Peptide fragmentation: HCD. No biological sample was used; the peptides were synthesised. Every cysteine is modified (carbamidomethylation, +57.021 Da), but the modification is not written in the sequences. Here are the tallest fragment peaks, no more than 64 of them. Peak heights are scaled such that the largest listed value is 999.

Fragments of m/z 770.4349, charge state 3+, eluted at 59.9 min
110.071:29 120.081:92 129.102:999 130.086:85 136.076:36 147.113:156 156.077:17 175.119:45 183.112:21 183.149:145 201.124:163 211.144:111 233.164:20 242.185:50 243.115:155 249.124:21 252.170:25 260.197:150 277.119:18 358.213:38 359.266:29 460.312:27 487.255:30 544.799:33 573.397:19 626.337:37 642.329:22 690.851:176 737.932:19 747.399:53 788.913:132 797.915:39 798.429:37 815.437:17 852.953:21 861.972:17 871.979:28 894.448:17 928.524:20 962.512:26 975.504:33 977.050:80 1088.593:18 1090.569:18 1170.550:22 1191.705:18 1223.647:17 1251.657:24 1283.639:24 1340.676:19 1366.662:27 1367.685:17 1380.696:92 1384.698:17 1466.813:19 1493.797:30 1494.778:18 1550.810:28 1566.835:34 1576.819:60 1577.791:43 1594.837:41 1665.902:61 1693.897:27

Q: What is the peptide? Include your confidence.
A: DLKPLFEQFGRIYELTVLK
Estimated confidence: firm, 99%

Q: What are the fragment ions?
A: immonium F (120.081), y1-H2O (129.102), y1-NH3 (130.086), immonium Y (136.076), y1 (147.113), a2 (201.124), y2-H2O (242.185), y2 (260.197), internal-PLF (358.213), y3 (359.266), y4 (460.312), internal-PLFE (487.255), y5 (573.397), y14++ (871.979), y15++ (928.524), y16++ (977.050), y10 (1191.705), y12 (1466.813)

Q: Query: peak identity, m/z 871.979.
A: The peak at m/z 871.979 belongs to y14++, i.e. the last 14 residues (FEQFGRIYELTVLK), charge 2+.

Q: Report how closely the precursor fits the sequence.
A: m/z calculated: 770.4350. Resulting error: -0.1 ppm.

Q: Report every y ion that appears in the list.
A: y1, y2, y3, y4, y5, y10, y12, y14, y15 and y16.